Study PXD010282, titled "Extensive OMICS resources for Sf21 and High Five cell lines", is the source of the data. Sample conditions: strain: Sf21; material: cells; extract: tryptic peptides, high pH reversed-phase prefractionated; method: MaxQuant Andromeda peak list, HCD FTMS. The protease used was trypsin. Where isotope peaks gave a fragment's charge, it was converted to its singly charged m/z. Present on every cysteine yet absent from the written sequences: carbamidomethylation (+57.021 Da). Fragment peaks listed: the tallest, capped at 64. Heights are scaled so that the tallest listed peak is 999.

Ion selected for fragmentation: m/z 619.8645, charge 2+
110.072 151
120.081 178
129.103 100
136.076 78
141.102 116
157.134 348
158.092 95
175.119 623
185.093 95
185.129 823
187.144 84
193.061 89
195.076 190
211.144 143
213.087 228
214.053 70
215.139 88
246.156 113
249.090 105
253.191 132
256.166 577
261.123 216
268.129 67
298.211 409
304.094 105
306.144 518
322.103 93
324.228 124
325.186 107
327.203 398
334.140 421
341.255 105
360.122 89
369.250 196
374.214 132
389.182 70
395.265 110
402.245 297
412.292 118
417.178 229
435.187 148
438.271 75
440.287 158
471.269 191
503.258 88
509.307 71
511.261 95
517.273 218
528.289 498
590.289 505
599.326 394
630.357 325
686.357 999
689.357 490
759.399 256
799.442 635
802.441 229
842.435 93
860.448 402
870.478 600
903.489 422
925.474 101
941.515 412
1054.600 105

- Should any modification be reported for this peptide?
  No, there is none to report.

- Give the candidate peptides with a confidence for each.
  LALAALSAGPGAAR (confidence 99%)

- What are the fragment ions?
  157.134 → a2
158.092 → y1-17
175.119 → y1
185.129 → b2
246.156 → y2
256.166 → int(ALA)
298.211 → b3
327.203 → int(ALAA)
341.255 → a4
369.250 → b4
374.214 → y4
412.292 → a5
440.287 → b5
471.269 → y5
511.261 → y6-17
528.289 → y6
599.326 → y7
686.357 → y8
799.442 → y9
870.478 → y10
941.515 → y11
1054.600 → y12

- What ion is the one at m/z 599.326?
  m/z 599.326: y7, the last 7 residues (AGPGAAR), charge 1+.